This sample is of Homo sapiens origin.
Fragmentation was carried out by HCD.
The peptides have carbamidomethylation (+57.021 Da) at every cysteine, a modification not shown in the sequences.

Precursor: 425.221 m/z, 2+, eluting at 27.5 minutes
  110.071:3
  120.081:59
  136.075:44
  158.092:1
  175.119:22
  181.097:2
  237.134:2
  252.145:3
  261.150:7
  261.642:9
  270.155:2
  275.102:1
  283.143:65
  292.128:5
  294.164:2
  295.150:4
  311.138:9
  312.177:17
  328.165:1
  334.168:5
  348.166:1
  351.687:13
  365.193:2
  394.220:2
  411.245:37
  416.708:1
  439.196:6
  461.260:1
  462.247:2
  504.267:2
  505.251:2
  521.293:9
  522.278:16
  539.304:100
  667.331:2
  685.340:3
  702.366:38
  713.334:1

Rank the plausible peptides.
1. FYQVHR, probability 0.99

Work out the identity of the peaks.
imm(H) = 110.07, imm(F) = 120.08, imm(Y) = 136.08, y1-NH3 = 158.09, y1 = 175.12, int. VH = 237.13, y4-NH3++ = 261.64, y4++ = 270.16, a2 = 283.14, int. YQ = 292.13, y2-H2O = 294.16, y2-NH3 = 295.15, b2 = 311.14, y2 = 312.18, y5++ = 351.69, int. QVH = 365.19, y3-NH3 = 394.22, y3 = 411.25, precursor-NH3++ = 416.71, b3 = 439.20, y4-H2O = 521.29, y4-NH3 = 522.28, y4 = 539.30, y5-NH3 = 685.34, y5 = 702.37

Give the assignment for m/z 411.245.
m/z 411.245 is labelled y3, which refers to the last 3 residues (VHR), charge 1+.

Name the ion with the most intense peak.
mz=539.304; ion=y4; description=the last 4 residues (QVHR), charge 1+

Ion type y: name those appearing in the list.
y1, y2, y3, y4 and y5.